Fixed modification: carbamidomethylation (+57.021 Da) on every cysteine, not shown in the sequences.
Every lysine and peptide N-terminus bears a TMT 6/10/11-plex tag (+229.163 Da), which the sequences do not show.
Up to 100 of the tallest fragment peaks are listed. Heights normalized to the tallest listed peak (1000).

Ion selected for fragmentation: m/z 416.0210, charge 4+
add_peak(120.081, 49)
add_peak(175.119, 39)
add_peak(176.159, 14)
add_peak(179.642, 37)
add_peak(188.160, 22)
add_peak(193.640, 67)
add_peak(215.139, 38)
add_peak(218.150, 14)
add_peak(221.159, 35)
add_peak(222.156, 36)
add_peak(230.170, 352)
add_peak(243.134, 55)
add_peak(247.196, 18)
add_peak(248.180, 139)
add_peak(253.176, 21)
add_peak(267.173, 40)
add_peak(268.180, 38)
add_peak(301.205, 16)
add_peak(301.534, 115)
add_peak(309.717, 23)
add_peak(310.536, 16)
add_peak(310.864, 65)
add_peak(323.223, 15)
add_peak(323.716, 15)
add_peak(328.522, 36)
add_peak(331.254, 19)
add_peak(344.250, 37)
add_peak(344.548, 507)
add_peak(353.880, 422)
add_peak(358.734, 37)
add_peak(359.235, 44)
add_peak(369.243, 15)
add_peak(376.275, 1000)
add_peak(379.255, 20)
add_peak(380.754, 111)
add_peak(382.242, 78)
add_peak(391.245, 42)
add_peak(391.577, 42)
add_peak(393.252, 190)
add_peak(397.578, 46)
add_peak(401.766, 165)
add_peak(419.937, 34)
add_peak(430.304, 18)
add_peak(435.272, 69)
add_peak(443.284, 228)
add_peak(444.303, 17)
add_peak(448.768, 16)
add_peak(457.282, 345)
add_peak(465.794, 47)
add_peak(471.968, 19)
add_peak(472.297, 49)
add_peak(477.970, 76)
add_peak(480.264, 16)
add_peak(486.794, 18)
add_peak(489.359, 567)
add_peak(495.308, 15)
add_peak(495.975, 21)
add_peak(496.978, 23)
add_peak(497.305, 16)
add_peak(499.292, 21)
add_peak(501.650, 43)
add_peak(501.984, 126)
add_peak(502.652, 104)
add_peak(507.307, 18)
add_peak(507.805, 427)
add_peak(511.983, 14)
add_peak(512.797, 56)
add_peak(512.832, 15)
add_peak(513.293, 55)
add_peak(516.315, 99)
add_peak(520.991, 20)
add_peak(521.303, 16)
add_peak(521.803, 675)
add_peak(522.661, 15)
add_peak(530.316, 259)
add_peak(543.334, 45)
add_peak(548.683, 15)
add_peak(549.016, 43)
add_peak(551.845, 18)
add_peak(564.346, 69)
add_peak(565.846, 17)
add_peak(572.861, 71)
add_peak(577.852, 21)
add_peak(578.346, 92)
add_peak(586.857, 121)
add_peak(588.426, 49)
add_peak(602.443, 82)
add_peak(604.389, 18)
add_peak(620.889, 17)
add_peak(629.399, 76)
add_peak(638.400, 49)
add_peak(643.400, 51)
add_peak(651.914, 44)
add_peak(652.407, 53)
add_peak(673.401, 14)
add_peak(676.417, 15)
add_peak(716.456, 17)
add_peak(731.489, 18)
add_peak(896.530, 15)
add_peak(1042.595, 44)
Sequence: RFIRQEIIK, very strong
Mass error: -0.3 ppm
Intensity explained: 58%
Bond coverage: 8 of 8
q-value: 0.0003
From protein: Collagen alpha-1(XVI) chain (COL16A1, Q07092)
Location: 1441-1449
Organism: Homo sapiens
Precursor neutral mass: 1660.055 Da
Residues whose order the peaks leave open: none
Marked peaks:
ion	m/z
F immonium	120.081
b1^2	193.640
EI-CO internal	215.139
intact tag	230.170
EI internal	243.134
b2^2	267.173
b4^3	268.180
b5^3	310.864
b3^2	323.716
b6^3	353.880
y1	376.275
b7^3	391.577
b4-NH3^2	393.252
b4^2	401.766
b5-NH3^2	457.282
b5^2	465.794
y2	489.359
b2-NH3	516.315
b6-NH3^2	521.803
b6^2	530.316
b7-H2O^2	577.852
b7-NH3^2	578.346
b7^2	586.857
y3	602.443
b3-NH3	629.399
y8^2	638.400
b8^2	643.400
y4	731.489
b6-NH3	1042.595

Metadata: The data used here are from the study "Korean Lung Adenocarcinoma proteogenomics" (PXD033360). Origin (species): Homo sapiens. Sample details: material: lung tissue; clinical group: never-smoker lung adenocarcinoma without EGFR or ALK alteration; extract: tryptic peptides, high-pH reversed-phase fraction, global proteome; fraction: 19. Enzymatic digestion was performed using trypsin. Fragmentation by HCD; spectra measured on Q Exactive.